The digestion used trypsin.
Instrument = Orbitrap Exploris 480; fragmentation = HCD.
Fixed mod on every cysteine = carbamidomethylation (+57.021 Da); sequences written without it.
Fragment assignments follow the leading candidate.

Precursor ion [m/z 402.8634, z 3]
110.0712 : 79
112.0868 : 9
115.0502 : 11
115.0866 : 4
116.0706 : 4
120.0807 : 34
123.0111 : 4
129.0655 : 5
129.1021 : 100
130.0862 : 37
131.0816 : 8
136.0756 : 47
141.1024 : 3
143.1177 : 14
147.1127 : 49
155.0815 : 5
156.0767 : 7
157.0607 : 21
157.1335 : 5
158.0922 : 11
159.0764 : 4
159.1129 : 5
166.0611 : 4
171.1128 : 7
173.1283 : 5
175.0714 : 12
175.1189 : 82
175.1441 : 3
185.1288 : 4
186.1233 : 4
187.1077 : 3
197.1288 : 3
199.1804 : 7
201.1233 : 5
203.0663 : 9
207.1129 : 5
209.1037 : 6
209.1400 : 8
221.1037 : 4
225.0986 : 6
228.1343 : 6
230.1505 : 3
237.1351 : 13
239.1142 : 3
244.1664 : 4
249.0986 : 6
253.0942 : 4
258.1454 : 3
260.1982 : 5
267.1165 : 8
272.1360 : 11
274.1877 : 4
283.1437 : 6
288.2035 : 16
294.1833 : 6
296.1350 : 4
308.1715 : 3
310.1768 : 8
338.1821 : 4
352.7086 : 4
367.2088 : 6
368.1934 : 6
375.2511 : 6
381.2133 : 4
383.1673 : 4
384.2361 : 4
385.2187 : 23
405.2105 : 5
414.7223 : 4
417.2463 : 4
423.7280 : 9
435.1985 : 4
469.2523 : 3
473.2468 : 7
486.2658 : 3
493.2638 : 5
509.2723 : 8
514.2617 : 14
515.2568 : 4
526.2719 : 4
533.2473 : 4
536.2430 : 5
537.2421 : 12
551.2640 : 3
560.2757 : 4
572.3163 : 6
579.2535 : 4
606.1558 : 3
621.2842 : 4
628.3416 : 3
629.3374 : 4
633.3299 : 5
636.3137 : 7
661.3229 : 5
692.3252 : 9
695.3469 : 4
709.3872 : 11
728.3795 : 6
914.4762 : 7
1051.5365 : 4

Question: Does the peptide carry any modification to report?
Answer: Modifications to report: none.

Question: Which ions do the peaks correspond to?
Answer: [(110.0712, "imm H"), (129.1021, "y1-H2O"), (130.0862, "y1-NH3"), (136.0756, "imm Y"), (147.1127, "y1"), (175.0714, "a2"), (203.0663, "b2"), (258.1454, "int. SIG"), (296.1350, "int. SAH"), (310.1768, "y2"), (338.1821, "int. HSI"), (381.2133, "y3"), (383.1673, "int. SAHS"), (414.7223, "y8-H2O(2+)"), (423.7280, "y8(2+)"), (509.2723, "y5"), (560.2757, "y11(2+)"), (709.3872, "y7")]

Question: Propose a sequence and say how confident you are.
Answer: SDSAHSIGAAYK [99%]

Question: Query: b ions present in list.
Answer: b2.

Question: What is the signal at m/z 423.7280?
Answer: m/z 423.7280, ion y8(2+), the last 8 residues (HSIGAAYK), charge 2+.

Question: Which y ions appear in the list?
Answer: y1, y2, y3, y5, y7, y8 and y11.

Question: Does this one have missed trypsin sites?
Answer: None present.